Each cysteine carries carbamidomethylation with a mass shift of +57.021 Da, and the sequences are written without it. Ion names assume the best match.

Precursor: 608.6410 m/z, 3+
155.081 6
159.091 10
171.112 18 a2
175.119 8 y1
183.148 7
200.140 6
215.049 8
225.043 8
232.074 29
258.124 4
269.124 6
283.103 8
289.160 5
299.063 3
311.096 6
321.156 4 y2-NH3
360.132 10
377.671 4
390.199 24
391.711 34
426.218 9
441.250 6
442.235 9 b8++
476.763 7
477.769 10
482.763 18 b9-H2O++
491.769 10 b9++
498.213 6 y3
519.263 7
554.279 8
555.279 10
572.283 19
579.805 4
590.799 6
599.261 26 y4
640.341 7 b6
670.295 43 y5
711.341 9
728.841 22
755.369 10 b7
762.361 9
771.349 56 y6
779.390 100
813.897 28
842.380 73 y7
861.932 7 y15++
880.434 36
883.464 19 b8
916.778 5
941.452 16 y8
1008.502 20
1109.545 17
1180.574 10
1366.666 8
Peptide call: TPLGRDDKVATATCYR, firm
Mods: only the fixed ones
Elemental formula: C76H126N24O26S
Mass error: +0.9 ppm
Cleavages seen: 10 of 15
Source protein: LOW QUALITY PROTEIN: complement factor I (cfi, A0ABM3EF61)
Probable second peptide in the scan: ACQVWATQTPQQHNR (3+, m/z 608.96): b2 (232.074); y2 (289.160); b3 (360.132); y3 (426.218); y4 (554.279); y6 (779.390); y7 (880.434); y8 (1008.502); y9 (1109.545); y10 (1180.574); y11 (1366.666)

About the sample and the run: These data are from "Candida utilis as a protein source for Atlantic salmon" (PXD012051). Sample source (organism): Salmo salar. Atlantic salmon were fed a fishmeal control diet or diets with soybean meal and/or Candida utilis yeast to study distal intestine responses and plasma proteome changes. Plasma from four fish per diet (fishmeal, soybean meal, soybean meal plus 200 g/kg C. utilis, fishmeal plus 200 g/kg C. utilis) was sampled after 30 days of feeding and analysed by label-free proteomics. The sample: material: blood plasma. Protein cleavage by trypsin. Measured on Q Exactive.